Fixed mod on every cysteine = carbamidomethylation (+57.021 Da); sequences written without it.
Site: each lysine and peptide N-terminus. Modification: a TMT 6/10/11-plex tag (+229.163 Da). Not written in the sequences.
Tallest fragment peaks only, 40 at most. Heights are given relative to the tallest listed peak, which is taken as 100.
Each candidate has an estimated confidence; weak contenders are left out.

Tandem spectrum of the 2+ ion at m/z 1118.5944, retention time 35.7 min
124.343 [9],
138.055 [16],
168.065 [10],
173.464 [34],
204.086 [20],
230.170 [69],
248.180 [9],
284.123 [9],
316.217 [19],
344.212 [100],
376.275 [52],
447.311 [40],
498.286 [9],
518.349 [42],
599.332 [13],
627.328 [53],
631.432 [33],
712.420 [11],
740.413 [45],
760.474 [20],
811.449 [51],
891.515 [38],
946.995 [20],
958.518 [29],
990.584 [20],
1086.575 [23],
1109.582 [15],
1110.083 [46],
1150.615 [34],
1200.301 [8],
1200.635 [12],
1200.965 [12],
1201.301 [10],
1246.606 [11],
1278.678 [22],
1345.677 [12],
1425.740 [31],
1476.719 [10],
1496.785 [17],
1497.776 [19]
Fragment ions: whole tag 230.170 | int PGE 284.123 | a_1 316.217 | b_1 344.212 | y_1 376.275 | y_2 447.311 | b_3 498.286 | y_3 518.349 | a_4 599.332 | b_4 627.328 | y_4 631.432 | a_5 712.420 | b_5 740.413 | y_5 760.474 | b_6 811.449 | y_6 891.515 | y_15++ 946.995 | b_7 958.518 | y_7 990.584 | b_8 1086.575 | precursor-H2O++ 1109.582 | precursor-NH3++ 1110.083 | y_8 1150.615 | b_9 1246.606 | y_9 1278.678 | b_10 1345.677 | y_10 1425.740 | b_11 1476.719 | y_11 1496.785 | y_11 13C 1497.776
Best hit: NPGELAFQCVMELAAK [secure]
Mods: only the fixed ones; Chemical formula: C93[13C]8H164N22[15N]2O28S2; Matched intensity: 87%; From protein: Hsp90 chaperone protein kinase-targeting subunit (CTHT_0026190, G0S6B8); Protein positions: 84-99; Neutral mass: 2235.174 Da; Stretches of unproven order: P2-G3

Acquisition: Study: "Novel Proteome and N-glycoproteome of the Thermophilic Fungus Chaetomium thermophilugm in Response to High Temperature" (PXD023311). Sampled organism(s): Thermochaetoides thermophila. The protein sample was treated with trypsin for digestion. Peptides were fragmented with HCD and the spectra were recorded on Q Exactive Plus.